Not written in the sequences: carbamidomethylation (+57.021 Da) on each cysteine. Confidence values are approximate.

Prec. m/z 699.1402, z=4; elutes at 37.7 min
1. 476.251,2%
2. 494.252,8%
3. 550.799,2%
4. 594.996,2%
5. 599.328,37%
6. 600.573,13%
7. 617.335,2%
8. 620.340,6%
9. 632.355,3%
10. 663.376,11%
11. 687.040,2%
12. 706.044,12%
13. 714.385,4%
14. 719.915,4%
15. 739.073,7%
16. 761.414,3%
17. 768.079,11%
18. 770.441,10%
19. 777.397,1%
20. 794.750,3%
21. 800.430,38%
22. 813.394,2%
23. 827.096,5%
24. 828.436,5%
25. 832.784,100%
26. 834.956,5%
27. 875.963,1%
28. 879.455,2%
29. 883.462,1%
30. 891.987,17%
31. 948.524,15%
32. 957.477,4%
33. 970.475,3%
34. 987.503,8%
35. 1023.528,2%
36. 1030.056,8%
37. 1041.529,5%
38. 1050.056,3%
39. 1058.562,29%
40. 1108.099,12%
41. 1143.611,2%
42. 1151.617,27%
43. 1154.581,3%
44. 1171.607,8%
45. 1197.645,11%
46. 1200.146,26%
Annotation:
mz,ion
632.355,y5+
761.414,y6+
987.503,y8+
494.252,y8++
550.799,y9++
1197.645,y10+
599.328,y10++
663.376,y11++
719.915,y12++
770.441,y13++
834.956,y14++
891.987,y15++
594.996,y15+++
948.524,y16++
1030.056,y17++
687.040,y17+++
1058.562,y18++
706.044,y18+++
1108.099,y19++
739.073,y19+++
1151.617,y20++
768.079,y20+++
1200.146,y21++
800.430,y21+++
832.784,y22+++
970.475,y8-NH3+
883.462,y15-NH3++
1050.056,y18-NH3++
617.335,int PSVGYI
Suggested sequence: ALIPPSVGYINETLKPIPEEFGPRR
Reliability: 99%
Alternatives: none
Molecular formula: C129H205N33O36 | Theoretical neutral mass: 2792.5225 Da | Error: +3.3 ppm | Backbone bonds with an ion: 17 of 24 | Order taken from the database: A1-I3, P18-E19, F21-R25

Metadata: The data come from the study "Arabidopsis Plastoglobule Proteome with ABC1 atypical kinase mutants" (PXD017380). The specimen is from Arabidopsis thaliana. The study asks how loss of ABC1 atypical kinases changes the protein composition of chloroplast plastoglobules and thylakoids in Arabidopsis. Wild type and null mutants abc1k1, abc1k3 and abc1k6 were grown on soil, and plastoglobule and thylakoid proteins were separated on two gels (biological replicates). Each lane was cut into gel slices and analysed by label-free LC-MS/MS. The digest was prepared with trypsin. What were the spectra measured on? Q Exactive.